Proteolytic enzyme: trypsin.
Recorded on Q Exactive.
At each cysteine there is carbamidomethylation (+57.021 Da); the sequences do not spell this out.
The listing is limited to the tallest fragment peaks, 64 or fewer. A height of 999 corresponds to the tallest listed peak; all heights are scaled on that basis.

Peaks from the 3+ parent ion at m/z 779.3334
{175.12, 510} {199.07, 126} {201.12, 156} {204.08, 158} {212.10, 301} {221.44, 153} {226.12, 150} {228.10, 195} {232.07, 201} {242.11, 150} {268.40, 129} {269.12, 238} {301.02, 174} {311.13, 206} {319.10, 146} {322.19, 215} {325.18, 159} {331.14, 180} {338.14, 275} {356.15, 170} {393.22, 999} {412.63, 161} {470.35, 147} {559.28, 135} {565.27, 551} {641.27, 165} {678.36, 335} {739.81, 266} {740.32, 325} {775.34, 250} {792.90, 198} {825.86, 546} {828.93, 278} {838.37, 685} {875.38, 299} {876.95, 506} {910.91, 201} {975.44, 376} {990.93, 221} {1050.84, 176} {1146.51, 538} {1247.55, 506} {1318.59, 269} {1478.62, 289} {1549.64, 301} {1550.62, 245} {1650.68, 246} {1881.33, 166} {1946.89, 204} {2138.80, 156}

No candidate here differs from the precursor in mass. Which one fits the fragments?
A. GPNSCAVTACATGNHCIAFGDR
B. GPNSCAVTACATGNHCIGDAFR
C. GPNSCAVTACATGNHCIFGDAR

B = GPNSCAVTACATGNHCIGDAFR.

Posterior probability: 99%
Fragment assignments: 393.22 (y3); 838.37 (y7); 565.27 (y5); 825.86 (y15++); 1146.51 (y10); 175.12 (y1); 1247.55 (y11); 975.44 (y8); 678.36 (y6); 740.32 (y13++ iso1); 212.10 (int. PN); 1549.64 (y14); 875.38 (y16++); 1478.62 (y13); 338.14 (b4-H2O); 1318.59 (y12); 739.81 (y13++); 775.34 (y14++); 1650.68 (y15); 269.12 (b3); 990.93 (y18++); 322.19 (y2); 910.91 (y17++); 232.07 (int. CA); 331.14 (int. CAV); 356.15 (b4); 204.08 (int. CA-CO); 201.12 (int. VT); 319.10 (int. SCA)